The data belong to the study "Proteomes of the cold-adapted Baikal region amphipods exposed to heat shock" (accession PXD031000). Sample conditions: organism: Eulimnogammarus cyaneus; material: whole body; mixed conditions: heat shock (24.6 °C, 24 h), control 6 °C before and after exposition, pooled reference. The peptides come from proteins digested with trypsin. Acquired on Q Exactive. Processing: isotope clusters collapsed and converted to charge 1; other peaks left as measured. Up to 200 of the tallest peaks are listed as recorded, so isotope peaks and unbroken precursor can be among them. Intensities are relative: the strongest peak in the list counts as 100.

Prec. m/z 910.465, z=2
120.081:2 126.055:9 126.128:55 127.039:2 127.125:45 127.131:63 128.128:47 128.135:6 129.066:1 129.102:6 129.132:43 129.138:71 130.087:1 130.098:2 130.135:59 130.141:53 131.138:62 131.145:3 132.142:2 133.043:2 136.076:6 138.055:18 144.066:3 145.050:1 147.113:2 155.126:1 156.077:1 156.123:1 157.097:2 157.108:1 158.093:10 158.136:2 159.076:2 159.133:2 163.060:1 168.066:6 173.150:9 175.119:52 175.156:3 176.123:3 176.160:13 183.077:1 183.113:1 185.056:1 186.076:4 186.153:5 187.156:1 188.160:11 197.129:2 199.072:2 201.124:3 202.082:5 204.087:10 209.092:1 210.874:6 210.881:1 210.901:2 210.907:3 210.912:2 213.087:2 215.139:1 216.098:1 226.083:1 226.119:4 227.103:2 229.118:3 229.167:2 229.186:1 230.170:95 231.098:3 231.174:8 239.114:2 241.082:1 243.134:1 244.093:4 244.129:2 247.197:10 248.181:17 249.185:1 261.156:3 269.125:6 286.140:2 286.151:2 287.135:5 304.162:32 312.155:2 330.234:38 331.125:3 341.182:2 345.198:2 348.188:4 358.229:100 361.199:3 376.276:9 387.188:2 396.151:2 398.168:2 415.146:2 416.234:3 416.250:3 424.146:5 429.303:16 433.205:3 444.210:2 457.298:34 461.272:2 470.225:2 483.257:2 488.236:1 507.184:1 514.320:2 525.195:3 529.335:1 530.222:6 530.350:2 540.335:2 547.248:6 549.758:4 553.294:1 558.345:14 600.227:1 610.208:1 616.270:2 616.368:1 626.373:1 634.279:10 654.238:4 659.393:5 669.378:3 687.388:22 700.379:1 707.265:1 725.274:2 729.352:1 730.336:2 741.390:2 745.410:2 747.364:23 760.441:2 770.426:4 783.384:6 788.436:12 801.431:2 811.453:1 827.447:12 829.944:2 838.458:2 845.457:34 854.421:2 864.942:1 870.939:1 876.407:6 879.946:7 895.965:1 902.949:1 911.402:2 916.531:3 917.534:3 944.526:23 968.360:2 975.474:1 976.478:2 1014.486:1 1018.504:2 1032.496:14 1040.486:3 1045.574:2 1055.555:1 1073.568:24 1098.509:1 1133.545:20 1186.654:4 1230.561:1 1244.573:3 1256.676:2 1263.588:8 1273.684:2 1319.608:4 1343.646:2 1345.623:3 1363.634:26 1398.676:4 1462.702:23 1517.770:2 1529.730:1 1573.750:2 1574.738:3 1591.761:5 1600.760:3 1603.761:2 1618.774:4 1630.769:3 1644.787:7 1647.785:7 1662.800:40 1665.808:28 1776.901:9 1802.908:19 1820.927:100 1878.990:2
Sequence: [TMT6plex]-QVTETGVELSNEER
Certainty: 0.99
Elemental formula: C72[13C]4H127N20[15N]O30; Calculated monoisotopic mass: 1818.9162 Da; Intensity explained: 69%; Cleavages seen: 13 of 13; Order not fixed by the main ion series: none
Matched peaks: 175.119 y1 | 304.162 y2 | 433.205 y3 | 547.248 y4 | 634.279 y5 | 747.364 y6 | 876.407 y7 | 975.474 y8 | 488.236 y8++ | 1032.496 y9 | 1133.545 y10 | 1363.634 y12 | 1462.702 y13 | 358.229 b1 | 457.298 b2 | 558.345 b3 | 687.388 b4 | 788.436 b5 | 845.457 b6 | 944.526 b7 | 1073.568 b8 | 1186.654 b9 | 1273.684 b10 | 157.108 y1-H2O | 158.093 y1-NH3 | 286.151 y2-H2O | 287.135 y2-NH3 | 530.222 y4-NH3 | 616.270 y5-H2O | 729.352 y6-H2O | 730.336 y6-NH3 | 1014.486 y9-H2O | 1244.573 y11-H2O | 1345.623 y12-H2O | 540.335 b3-H2O | 669.378 b4-H2O | 770.426 b5-H2O | 827.447 b6-H2O | 1055.555 b8-H2O | 330.234 a1 | 429.303 a2 | 530.350 a3 | 659.393 a4 | 760.441 a5 | 916.531 a7 | 1045.574 a8 | 129.102 internal GV-CO | 157.097 internal GV | 159.076 internal TG | 183.113 internal VT-H2O | 201.124 internal VT | 202.082 internal SN | 213.087 internal TE-H2O | 215.139 internal EL-CO | 216.098 internal NE-CO | 226.083 internal NE-H2O | 229.118 internal VE | 231.098 internal TE | 243.134 internal EL | 244.093 internal NE | 286.140 internal GVE | 331.125 internal SNE | 387.188 internal ETGV | 444.210 internal ELSN | 230.170 whole tag | 126.128 reporter | 127.125 reporter | 127.131 reporter | 128.128 reporter | 128.135 reporter | 129.132 reporter | 129.138 reporter | 130.135 reporter | 130.141 reporter | 131.138 reporter | 131.145 reporter | 132.142 reporter M+1 | 176.123 y1 M+1 | 231.174 whole tag M+1 | 917.534 a7 M+1